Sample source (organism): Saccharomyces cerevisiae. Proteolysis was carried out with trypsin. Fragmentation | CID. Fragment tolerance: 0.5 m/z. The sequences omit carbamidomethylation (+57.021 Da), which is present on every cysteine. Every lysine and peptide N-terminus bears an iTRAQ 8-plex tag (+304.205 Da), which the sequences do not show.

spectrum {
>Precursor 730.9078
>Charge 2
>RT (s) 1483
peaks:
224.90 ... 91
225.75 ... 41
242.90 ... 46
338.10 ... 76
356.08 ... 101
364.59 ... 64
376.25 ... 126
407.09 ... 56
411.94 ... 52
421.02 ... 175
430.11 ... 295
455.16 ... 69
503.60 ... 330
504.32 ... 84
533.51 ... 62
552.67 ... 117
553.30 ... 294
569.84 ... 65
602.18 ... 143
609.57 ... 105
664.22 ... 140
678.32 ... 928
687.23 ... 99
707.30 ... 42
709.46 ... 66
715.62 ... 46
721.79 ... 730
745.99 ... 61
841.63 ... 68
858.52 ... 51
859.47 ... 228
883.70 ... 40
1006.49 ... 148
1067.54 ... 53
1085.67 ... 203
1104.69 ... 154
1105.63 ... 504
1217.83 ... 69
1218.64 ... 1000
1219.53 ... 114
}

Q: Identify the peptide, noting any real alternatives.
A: APEGSIFVLHS (very strong, 99%)

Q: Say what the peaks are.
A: 242.90 y2 | 356.08 y3 | 430.11 y8++ | 1085.67 y10 | 376.25 b1 | 1006.49 b7 | 1105.63 b8 | 1218.64 b9 | 678.32 b10++ | 224.90 y2-H2O | 338.10 y3-H2O | 1067.54 y10-H2O | 602.18 y5 or b3 | 859.47 y8 or b6 | 721.79 precursor-H2O++ | 1219.53 b9 13C

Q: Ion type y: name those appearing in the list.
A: y2, y3, y8 and y10.

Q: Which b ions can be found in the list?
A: b1, b7, b8, b9 and b10.